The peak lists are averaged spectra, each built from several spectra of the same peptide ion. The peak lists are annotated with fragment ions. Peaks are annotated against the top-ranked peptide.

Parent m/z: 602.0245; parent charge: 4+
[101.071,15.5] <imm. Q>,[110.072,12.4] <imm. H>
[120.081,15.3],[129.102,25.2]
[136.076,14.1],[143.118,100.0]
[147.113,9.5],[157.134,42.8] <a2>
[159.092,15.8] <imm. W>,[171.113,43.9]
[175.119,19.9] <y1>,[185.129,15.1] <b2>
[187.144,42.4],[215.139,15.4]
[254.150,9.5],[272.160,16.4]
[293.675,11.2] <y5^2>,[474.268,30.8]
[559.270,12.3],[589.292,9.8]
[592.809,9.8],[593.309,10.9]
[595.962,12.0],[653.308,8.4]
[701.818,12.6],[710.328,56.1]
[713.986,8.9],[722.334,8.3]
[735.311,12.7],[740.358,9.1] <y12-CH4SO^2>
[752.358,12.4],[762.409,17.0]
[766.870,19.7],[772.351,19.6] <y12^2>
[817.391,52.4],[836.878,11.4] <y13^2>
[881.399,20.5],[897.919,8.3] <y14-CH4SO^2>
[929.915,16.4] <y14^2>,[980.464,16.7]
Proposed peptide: ALQSM[+15.9949]WETWQEM[+15.9949]HEPGTRR
How sure: 85%
Modifications: oxidation on M5 and oxidation on M12 | Molecular formula: C102H153N31O33S2 | Explained intensity: 24% | Bonds covered: 6 of 18 | From protein: Biosynthetic arginine decarboxylase (speA, P21170) | Species: Escherichia coli | Order taken from the database: A1-L2, Q3-M5, T8-E14, P15-R18

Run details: Sample source (organism): Escherichia coli. Tandem mass spectra were obtained by HCD.